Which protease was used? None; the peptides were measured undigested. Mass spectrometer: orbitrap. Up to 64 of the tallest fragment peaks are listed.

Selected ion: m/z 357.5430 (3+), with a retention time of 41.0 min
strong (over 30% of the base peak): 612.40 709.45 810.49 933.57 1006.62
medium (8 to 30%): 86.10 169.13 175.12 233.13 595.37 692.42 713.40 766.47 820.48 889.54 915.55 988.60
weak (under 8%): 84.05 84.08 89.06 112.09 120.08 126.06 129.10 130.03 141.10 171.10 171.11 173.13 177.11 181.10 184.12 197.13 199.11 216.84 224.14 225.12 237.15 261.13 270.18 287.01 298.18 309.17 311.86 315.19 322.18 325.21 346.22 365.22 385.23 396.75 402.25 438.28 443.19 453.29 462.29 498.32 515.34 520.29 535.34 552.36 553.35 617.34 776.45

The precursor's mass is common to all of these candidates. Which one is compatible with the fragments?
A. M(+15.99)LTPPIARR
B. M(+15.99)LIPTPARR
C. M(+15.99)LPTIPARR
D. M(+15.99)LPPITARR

A (M(+15.99)LTPPIARR). Ion types: b and y; matched: 8 for A, 5 for B, 6 for C and 5 for D.

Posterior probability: 0.99
Peaks accounted for: 709.45 y6+, 612.40 y5+, 810.49 y7+, 233.13 a2+, 175.12 y1+, 86.10 imm(L/I), 692.42 y6-NH3+, 595.37 y5-NH3+, 171.11 internal-TP-CO, 197.13 b2-CH4SO+, 261.13 b2+, 237.15 y6+++, 385.23 y3-NH3+, 453.29 y8-H2O++, 112.09 imm(R-NH3), 462.29 y8++, 402.25 y3+, 515.34 y4+, 396.75 y7-H2O++, 181.10 internal-TP-H2O, 199.11 internal-TP, 498.32 y4-NH3+, 438.28 internal-PIAR, 535.34 internal-PPIAR